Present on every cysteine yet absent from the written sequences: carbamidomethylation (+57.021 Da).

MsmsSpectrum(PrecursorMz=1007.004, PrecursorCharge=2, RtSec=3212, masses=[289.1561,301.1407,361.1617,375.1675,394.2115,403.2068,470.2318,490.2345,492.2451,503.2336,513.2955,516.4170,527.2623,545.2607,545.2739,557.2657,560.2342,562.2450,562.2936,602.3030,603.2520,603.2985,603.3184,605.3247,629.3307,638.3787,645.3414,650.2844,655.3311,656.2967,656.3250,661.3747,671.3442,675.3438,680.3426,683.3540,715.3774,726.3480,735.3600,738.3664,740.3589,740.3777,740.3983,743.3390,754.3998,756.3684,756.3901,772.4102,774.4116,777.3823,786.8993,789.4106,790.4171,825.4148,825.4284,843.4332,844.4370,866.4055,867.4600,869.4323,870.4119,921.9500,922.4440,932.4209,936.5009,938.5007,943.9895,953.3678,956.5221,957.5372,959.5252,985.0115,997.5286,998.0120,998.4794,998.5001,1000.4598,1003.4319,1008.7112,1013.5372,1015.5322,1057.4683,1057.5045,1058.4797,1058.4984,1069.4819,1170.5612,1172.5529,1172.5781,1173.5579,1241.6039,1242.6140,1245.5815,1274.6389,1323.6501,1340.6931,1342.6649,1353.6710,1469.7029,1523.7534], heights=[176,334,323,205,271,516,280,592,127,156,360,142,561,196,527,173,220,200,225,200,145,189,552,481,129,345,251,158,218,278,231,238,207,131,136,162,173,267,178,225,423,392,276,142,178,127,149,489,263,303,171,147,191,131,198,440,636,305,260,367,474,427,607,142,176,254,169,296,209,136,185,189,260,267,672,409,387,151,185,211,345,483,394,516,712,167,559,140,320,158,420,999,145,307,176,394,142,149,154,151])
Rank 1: VALCTQVALGMEHLSNNR, probability 0.99
Molecular formula: C83H141N27O27S2; Calculated monoisotopic mass: 2011.9932 Da; Cleavages seen: 13 of 17; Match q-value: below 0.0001
Ions assigned: y16²⁺ M+1 922.4440, y4 490.2345, b5-H2O 527.2623, y10 1170.5612, y5 603.3184, b5 545.2739, y3 403.2068, y9 M+1 1058.4797, b7 772.4102, y9 1057.4683, b8 843.4332, y16²⁺ 921.9500, y11 1241.6039, p-NH3²⁺ 998.5001, y12 1340.6931, y6 740.3777, y8 1000.4598, y7 869.4323, b6-NH3 656.2967, y13-NH3²⁺ 726.3480, p-H2O²⁺ 998.0120, b9-H2O 938.5007, b6-H2O 655.3311, b10 1013.5372, b9 956.5221, LCT internal 375.1675, b8-H2O 825.4284, b7-H2O 754.3998, y2 289.1561, y12-NH3 1323.6501, b14 1523.7534

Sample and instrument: Sample species: Homo sapiens. Experimental condition: material: esophagogastric junction tissue. Enzyme used for proteolysis: trypsin. Which instrument? autoflex.